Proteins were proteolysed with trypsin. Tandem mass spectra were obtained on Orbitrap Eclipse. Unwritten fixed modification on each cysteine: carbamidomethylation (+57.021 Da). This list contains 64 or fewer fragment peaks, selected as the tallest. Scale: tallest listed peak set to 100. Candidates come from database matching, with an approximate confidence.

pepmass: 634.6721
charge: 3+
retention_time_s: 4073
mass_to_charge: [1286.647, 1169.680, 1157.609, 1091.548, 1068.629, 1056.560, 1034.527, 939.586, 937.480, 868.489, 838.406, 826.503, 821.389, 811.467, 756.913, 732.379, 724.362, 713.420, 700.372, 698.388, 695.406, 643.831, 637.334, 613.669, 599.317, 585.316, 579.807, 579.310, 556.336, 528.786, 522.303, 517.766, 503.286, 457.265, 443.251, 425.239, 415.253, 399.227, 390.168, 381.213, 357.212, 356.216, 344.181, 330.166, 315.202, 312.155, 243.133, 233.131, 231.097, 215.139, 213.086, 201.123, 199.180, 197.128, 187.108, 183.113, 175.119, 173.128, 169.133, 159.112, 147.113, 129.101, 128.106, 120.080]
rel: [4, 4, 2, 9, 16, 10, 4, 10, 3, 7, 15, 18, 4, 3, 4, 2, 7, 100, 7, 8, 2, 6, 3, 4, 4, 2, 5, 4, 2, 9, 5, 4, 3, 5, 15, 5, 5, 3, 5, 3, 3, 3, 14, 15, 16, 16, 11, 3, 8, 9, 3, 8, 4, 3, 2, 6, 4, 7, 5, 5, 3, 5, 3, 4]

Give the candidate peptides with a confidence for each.
KNVEQVLGPVNSDVFTR
Probability correct: 0.99

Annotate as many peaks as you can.
120.080 -> immonium F, 175.119 -> y1, 517.766 -> y9++, 522.303 -> y4, 599.317 -> b5, 637.334 -> y5, 698.388 -> b6, 724.362 -> y6, 811.467 -> b7, 838.406 -> y7, 868.489 -> b8, 937.480 -> y8, 1034.527 -> y9, 1091.548 -> y10
Further peaks fit a co-eluting peptide: VTELIPLSTPAK/2 at m/z 634.88, with 147.113 -> y1, 201.123 -> b2, 315.202 -> y3, 330.166 -> b3, 443.251 -> b4, 503.286 -> y5, 556.336 -> b5, 713.420 -> y7, 826.503 -> y8, 939.586 -> y9, 1068.629 -> y10, 1169.680 -> y11